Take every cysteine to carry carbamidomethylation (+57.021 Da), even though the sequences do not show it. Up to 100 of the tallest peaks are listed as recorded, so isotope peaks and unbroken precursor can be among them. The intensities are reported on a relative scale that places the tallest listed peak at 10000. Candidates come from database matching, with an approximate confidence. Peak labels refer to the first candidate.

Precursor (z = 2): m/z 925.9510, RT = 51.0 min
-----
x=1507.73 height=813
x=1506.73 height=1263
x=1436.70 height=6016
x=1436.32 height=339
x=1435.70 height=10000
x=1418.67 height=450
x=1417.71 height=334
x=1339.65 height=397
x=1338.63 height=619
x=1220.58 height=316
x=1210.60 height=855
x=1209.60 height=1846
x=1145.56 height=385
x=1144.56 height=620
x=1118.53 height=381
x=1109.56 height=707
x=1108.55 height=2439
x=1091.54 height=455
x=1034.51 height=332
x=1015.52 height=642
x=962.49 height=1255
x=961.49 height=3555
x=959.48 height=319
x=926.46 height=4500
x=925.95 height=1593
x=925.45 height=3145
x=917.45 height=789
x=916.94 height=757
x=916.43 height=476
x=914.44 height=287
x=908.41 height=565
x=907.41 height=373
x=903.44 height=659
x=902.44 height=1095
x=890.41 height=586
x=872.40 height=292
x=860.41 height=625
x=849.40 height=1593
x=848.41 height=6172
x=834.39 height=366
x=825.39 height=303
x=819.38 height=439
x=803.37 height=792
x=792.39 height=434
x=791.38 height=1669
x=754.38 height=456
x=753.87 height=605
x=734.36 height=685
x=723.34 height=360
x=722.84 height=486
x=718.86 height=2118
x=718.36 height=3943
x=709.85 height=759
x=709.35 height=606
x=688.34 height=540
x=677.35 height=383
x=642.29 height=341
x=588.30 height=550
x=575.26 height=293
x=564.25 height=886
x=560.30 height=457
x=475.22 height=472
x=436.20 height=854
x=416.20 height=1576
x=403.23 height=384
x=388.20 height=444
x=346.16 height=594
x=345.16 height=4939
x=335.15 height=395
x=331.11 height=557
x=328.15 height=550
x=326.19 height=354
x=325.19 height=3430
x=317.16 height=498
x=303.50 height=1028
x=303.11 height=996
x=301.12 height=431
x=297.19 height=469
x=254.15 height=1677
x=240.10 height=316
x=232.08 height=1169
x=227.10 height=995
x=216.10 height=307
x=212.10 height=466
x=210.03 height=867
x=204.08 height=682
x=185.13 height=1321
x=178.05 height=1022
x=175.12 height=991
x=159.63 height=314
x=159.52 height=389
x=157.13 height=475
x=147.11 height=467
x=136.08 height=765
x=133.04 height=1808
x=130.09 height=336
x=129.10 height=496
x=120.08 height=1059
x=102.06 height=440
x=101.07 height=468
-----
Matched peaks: y(1) 175.12, y(2) 335.15, y(3) 436.20, y(4) 564.25, y(5) 677.35, y(6) 734.36, y(7) 791.38, y(8) 848.41, y(9) 961.49, y(10) 1108.55, y(11) 1209.60, y(12) 1338.63, y(13) 1435.70, y(13)++ 718.36, y(14) 1506.73, y(14)++ 753.87, b(2) 185.13, b(3) 345.16, b(4) 416.20, b(6) 642.29, b(8) 890.41, y(10)-NH3 1091.54, y(13)-H2O 1417.71, y(13)-NH3 1418.67, y(13)-H2O++ 709.35, y(13)-NH3++ 709.85, y(16)-H2O++ 860.41, b(8)-H2O 872.40, a(2) 157.13, a(3) 317.16, a(4) 388.20, precursor-H2O++ 916.94, precursor++ 925.95, AC-CO internal 204.08, PE internal 227.10, AC internal 232.08, ACA internal 303.11, PET internal 328.15, PETF internal 475.22, PETFL internal 588.30, imm(Q) 101.07, imm(E) 102.06, imm(F) 120.08, imm(C(cam)) 133.04, b(3) iso1 346.16, y(13)++ iso1 718.86, y(14)++ iso1 754.38, y(9) iso1 962.49, y(10) iso1 1109.56, y(11) iso1 1210.60, y(13) iso1 1436.70, y(14) iso1 1507.73
Candidate: IACAPETFLGGGIQTCR
Est. probability: 0.99
Runners-up: none in contention
Modifications: only the fixed ones
Error: +3.2 ppm
Bonds covered: 15 of 16
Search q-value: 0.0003
Protein: Gfo/Idh/MocA family oxidoreductase (KB449_21185, A0ABT6TKY3)
Position in protein: 118-134
Stretches of unproven order: I1-A2

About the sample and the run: Organism: Cohnella sp. Sample details: strain: 56 VKM B-36720; genome: JAZDQE000000000; material: culture supernatant (secretome); extract: in-gel tryptic digest. The peptides come from proteins digested with trypsin. Mass spectrometer Q Exactive HF, fragmentation HCD.